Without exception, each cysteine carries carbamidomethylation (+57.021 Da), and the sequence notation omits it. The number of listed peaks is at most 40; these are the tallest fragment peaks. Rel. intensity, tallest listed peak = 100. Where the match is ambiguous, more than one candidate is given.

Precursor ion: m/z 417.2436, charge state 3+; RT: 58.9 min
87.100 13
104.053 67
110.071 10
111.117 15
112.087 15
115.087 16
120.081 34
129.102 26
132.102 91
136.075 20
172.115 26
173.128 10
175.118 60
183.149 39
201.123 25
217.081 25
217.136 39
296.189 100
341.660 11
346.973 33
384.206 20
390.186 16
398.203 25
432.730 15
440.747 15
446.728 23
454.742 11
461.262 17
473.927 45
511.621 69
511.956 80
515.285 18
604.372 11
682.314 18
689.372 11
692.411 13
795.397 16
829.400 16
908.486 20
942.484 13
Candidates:
- TDAKEHLLPLL (0.99)
Mods: none; Chemical formula: C57H96N14O17; Precursor mass error: +0.9 ppm; Explained intensity: 20%; Protein match: Corrinoid/iron-sulfur protein large subunit (acsC, Q07340); Location: 295-305; Organism: Moorella thermoacetica; Peptide ends: one end was not made by the enzyme; Order taken from the database: T1-D2, A3-H6, P9-L10
Annotated peaks:
87.100 13 unknown
104.053 67 unknown
110.071 10 immonium H
111.117 15 unknown
112.087 15 unknown
115.087 16 unknown
120.081 34 unknown
129.102 26 unknown
132.102 91 y1+
136.075 20 unknown
172.115 26 unknown
173.128 10 unknown
175.118 60 unknown
183.149 39 unknown
201.123 25 unknown
217.081 25 b2+
217.136 39 unknown
296.189 100 unknown
341.660 11 b6++
346.973 33 unknown
384.206 20 unknown
390.186 16 unknown
398.203 25 b7++
432.730 15 unknown
440.747 15 unknown
446.728 23 unknown
454.742 11 b8++
461.262 17 unknown
473.927 45 unknown
511.621 69 unknown
511.956 80 unknown
515.285 18 unknown
604.372 11 unknown
682.314 18 b6+
689.372 11 unknown
692.411 13 unknown
795.397 16 b7+
829.400 16 unknown
908.486 20 b8+
942.484 13 unknown

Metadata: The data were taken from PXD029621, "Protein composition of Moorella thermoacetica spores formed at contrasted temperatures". Source species: Moorella thermoacetica ATCC 39073. Conditions of this sample: strain: ATCC 39073; material: spores; treatment: sporulation at 55 °C; medium: meat liver agar; extract: total spore protein extract. Peptides were produced with trypsin as the protease. The mass spectrometer used was Exactive Plus, with HCD as the fragmentation method.